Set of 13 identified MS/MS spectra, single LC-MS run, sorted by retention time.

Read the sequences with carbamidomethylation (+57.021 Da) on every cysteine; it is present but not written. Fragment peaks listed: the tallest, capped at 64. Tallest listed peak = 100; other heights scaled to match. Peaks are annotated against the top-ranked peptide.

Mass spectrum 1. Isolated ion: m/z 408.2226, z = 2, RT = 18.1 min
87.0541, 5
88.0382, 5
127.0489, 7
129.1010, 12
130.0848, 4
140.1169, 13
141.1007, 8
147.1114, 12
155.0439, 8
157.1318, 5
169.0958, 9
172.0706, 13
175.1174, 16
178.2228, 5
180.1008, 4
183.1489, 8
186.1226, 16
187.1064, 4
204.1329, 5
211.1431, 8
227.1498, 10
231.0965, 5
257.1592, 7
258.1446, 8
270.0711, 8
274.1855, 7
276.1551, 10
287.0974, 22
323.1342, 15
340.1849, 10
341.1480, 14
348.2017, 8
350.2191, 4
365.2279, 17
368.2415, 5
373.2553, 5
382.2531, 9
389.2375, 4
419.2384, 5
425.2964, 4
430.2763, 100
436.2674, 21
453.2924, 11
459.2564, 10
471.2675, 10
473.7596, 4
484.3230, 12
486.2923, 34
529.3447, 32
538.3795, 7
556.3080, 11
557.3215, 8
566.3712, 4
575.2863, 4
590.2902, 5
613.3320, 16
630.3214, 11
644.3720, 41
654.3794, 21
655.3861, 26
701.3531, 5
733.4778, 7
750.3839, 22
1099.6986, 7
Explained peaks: 175.1174 [y1 +R] | 274.1855 [y2 +V] | 373.2553 [y3 +V] | 430.2763 [y4 +G] | 529.3447 [y5 +V] | 644.3720 [y6 +D] | 172.0706 [b2 +GN] | 287.0974 [b3 +D] | 257.1592 [y2-NH3] | 155.0439 [b2-NH3] | 270.0711 [b3-NH3] | 87.0541 [imm. N] | 88.0382 [imm. D]
Candidate: GNDVGVVR (99%)

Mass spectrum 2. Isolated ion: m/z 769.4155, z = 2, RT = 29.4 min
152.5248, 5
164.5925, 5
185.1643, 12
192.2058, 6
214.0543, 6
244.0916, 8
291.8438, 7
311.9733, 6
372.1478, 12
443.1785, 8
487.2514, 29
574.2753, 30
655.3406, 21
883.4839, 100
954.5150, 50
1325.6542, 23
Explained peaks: 487.2514 [y5] | 574.2753 [y6 +S] | 883.4839 [y9 +PLV] | 954.5150 [y10 +A] | 1325.6542 [y13 +DQQ] | 655.3406 [b6] | 185.1643 [a2] | 244.0916 [internal DQ] | 372.1478 [internal DQQ]
Candidate: VIDQQAPLVSPADGK (90%)

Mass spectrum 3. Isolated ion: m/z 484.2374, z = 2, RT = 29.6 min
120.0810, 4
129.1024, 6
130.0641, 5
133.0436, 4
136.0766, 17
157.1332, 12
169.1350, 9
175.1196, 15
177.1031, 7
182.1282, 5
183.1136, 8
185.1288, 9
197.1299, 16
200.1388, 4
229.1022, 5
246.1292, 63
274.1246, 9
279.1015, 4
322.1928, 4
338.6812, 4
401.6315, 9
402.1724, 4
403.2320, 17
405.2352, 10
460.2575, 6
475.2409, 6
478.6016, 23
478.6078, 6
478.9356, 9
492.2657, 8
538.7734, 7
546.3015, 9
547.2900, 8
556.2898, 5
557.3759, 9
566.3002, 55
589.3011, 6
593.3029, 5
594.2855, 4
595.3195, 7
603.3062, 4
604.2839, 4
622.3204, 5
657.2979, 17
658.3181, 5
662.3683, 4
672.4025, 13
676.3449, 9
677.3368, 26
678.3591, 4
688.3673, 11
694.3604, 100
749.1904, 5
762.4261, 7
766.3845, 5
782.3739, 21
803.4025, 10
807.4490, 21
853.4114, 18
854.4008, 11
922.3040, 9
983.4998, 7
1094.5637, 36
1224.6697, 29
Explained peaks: 175.1196 [y1 +R] | 403.2320 [y3 +LD] | 566.3002 [y4 +Y] | 694.3604 [y5 +Q] | 807.4490 [y6 +L] | 274.1246 [b2 +CL] | 676.3449 [y5-H2O] | 677.3368 [y5-NH3] | 338.6812 [y5-H2O^2] | 133.0436 [a1] | 246.1292 [a2] | 475.2409 [precursor-H2O^2] | 136.0766 [imm. Y]
Candidate: CLQYLDR (99%)
Probable co-eluting peptide: YDVEDGLR, 2+, precursor 483.73. Ions: 279.1015 [b2] | 460.2575 [y4] | 589.3011 [y5] | 688.3673 [y6] | 803.4025 [y7]

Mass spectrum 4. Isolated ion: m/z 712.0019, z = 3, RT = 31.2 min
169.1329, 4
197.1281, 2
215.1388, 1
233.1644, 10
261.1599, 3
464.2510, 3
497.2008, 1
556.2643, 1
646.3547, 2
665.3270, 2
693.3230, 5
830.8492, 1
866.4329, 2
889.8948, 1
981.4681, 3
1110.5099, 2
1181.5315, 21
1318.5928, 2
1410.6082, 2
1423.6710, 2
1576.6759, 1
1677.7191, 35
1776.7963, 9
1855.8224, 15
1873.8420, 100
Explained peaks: 464.2510 [y4] | 1181.5315 [y11] | 1318.5928 [y12 +H] | 1576.6759 [y14 +EE] | 1677.7191 [y15 +T] | 1776.7963 [y16 +V] | 1873.8420 [y17 +P] | 261.1599 [b2 +FL] | 830.8492 [y15-NH3^2] | 1855.8224 [y17-H2O] | 233.1644 [a2] | 169.1329 [internal PV-CO] | 197.1281 [internal PV] | 497.2008 [internal TEEH] | 556.2643 [internal PVTEE] | 693.3230 [internal PVTEEH]
Candidate: FLPVTEEHPTGNCTSPYGK (90%)

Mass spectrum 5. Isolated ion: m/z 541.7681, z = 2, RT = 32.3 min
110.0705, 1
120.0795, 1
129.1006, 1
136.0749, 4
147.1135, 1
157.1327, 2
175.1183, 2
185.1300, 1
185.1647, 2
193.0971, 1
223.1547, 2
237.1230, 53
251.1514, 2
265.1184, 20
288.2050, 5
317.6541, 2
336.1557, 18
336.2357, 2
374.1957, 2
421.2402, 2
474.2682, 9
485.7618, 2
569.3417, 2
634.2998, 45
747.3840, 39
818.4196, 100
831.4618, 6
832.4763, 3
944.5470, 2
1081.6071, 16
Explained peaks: 175.1183 [y1 +R] | 288.2050 [y2 +I] | 474.2682 [y4 +GE] | 634.2998 [y5 +C] | 317.6541 [y5^2] | 747.3840 [y6 +I] | 374.1957 [y6^2] | 818.4196 [y7 +A] | 265.1184 [b2 +TY] | 336.1557 [b3 +A] | 237.1230 [a2] | 157.1327 [internal AI-CO] | 185.1300 [internal AI] | 136.0749 [imm. Y]
Candidate: TYAICGEIR (99%)

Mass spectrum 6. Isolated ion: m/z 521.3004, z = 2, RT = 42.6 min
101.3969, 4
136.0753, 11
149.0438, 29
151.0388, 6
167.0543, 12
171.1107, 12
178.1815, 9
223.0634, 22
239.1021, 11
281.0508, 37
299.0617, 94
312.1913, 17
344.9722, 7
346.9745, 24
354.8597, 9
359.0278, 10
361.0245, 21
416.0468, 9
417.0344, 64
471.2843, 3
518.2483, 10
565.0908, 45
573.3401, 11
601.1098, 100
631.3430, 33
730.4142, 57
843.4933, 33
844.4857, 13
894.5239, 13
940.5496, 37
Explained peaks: 631.3430 [y5] | 730.4142 [y6 +V] | 843.4933 [y7 +L] | 940.5496 [y8 +P] | 312.1913 [b3 +TPL] | 171.1107 [a2]
Candidate: TPLVLDEVR (99%)

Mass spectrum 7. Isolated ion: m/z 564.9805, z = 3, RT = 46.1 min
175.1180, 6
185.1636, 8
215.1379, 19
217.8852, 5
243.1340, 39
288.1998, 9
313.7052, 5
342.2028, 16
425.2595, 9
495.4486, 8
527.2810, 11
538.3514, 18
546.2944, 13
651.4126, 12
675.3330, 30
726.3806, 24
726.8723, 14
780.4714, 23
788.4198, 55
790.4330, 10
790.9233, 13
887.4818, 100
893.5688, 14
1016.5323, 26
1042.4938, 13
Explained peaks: 175.1180 [y1 +R] | 288.1998 [y2 +L] | 425.2595 [y3 +H] | 538.3514 [y4 +L] | 780.4714 [y6 +EI] | 893.5688 [y7 +L] | 726.3806 [y12^2] | 790.4330 [y13^2 +K] | 1042.4938 [b9]
Candidate: IKGDEQELEILHLR (99%)

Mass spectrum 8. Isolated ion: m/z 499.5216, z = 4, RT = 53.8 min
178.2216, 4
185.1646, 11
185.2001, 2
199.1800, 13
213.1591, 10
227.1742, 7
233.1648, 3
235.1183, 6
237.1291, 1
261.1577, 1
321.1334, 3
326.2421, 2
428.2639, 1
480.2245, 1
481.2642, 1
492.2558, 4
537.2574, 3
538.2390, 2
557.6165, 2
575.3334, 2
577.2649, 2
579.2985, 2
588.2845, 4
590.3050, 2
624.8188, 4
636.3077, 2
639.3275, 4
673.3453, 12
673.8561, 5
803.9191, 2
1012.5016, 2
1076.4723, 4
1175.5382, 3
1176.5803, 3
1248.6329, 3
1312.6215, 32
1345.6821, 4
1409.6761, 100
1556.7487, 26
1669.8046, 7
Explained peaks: 492.2558 [y4] | 639.3275 [y5 +F] | 588.2845 [y10^2] | 1312.6215 [y11 +H] | 1409.6761 [y12 +P] | 1556.7487 [y13 +F] | 1669.8046 [y14 +L] | 590.3050 [y15^3 +V] | 227.1742 [b2 +IL] | 326.2421 [b3 +V] | 428.2639 [y4-CH4SO] | 575.3334 [y5-CH4SO] | 1012.5016 [y9-CH4SO] | 1345.6821 [y12-CH4SO] | 199.1800 [a2] | 185.1646 [internal LV-CO] | 213.1591 [internal LV] | 233.1648 [internal LF-CO] | 235.1183 [internal PH] | 261.1577 [internal LF]
Candidate: ILVLFPHVNEGHFAVM[+15.9949]R (99%)

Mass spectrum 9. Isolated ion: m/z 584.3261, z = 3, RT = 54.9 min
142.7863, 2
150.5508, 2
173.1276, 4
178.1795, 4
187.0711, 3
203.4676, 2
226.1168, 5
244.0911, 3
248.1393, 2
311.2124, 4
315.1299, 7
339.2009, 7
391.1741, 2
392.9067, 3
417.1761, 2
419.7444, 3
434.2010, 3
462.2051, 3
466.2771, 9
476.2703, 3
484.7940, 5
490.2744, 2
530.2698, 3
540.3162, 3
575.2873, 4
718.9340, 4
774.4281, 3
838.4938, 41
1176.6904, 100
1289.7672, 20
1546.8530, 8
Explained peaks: 466.2771 [y4] | 838.4938 [y7 +PFK] | 419.7444 [y7^2] | 540.3162 [y10^2 +GAL] | 1176.6904 [y11 +P] | 1289.7672 [y12 +L] | 718.9340 [y13^2 +F] | 187.0711 [b2 +AD] | 315.1299 [b3 +Q] | 462.2051 [b4 +F] | 575.2873 [b5 +L] | 774.4281 [y14-NH3^2] | 434.2010 [a4] | 226.1168 [internal PGA] | 244.0911 [internal DQ] | 339.2009 [internal LPGA]
Candidate: ADQFLPGALPFKPPPR (90%)

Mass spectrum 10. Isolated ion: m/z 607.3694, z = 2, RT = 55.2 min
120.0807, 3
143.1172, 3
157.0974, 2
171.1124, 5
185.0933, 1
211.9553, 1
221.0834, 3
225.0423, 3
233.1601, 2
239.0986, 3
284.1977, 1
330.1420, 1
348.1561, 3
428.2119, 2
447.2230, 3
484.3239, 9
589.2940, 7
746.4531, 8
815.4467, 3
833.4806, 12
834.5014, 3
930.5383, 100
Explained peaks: 484.3239 [y4] | 746.4531 [y6 +YV] | 833.4806 [y7 +S] | 930.5383 [y8 +P] | 171.1124 [b2 +AV] | 284.1977 [b3 +I] | 143.1172 [a2] | 157.0974 [internal PS-CO] | 185.0933 [internal PS] | 330.1420 [internal PSY-H2O] | 348.1561 [internal PSY] | 447.2230 [internal PSYV]
Candidate: AVIPSYVPLVR (99%)

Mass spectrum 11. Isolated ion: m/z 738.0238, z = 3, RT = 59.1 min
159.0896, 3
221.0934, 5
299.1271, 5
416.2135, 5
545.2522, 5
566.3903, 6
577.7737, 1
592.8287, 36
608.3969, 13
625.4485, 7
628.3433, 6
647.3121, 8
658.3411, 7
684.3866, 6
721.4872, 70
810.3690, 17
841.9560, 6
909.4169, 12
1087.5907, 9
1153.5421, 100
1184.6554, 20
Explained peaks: 647.3121 [y5] | 810.3690 [y6 +Y] | 909.4169 [y7 +V] | 1153.5421 [y9 +PF] | 416.2135 [b4] | 545.2522 [b5 +E] | 658.3411 [b6 +I]
Candidate: STQVEICLQPFVYDQQEK (90%)

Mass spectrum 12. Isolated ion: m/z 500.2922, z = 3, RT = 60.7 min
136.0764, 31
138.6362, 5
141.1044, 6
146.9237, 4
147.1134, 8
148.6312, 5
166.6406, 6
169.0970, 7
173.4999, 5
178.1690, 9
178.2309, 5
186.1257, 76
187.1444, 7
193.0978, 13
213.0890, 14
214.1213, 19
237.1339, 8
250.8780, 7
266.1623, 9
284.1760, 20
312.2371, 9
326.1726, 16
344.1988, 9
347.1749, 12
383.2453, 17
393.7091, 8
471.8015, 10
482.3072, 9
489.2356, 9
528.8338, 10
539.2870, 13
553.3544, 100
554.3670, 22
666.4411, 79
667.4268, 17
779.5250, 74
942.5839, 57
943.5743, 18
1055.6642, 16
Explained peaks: 147.1134 [y1 +K] | 284.1760 [y2 +H] | 383.2453 [y3 +V] | 553.3544 [y5 +GI] | 666.4411 [y6 +L] | 779.5250 [y7 +L] | 942.5839 [y8 +Y] | 471.8015 [y8^2] | 1055.6642 [y9 +L] | 214.1213 [b2 +NV] | 266.1623 [y2-H2O] | 539.2870 [b5-H2O] | 186.1257 [a2] | 136.0764 [imm. Y]
Candidate: NVETLYLLGIVHK (99%)

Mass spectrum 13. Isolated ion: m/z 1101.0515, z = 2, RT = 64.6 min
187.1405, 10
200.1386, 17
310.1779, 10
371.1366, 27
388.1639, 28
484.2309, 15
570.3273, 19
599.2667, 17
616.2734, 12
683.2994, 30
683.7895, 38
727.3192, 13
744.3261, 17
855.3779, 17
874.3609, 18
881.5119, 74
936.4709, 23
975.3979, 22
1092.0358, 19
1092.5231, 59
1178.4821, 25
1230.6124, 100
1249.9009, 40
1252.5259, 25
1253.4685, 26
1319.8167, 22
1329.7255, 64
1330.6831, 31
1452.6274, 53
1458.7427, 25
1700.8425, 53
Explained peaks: 310.1779 [y2 +YK] | 570.3273 [y4 +FL] | 881.5119 [y7 +PTL] | 1329.7255 [y11] | 1700.8425 [y14 +DQQ] | 388.1639 [b3 +QVC] | 616.2734 [b5 +ID] | 744.3261 [b6 +Q] | 371.1366 [b3-NH3] | 855.3779 [b7-NH3] | 200.1386 [a2] | 1092.0358 [precursor-H2O^2] | 1092.5231 [precursor-NH3^2]
Candidate: QVCIDQQVEGYPTLFLYK (90%)

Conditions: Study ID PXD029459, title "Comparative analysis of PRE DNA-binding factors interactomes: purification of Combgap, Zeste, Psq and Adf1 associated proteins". The sample was taken from Drosophila melanogaster. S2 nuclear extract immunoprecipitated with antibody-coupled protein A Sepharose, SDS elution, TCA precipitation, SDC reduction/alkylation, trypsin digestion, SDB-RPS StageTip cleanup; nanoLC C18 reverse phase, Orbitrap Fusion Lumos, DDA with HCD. Recorded for this sample: strain: S2 cells; material: nuclear extract; extract: immunoprecipitation eluate. Digestion of the proteins employed trypsin. The spectra were recorded on Orbitrap Fusion Lumos.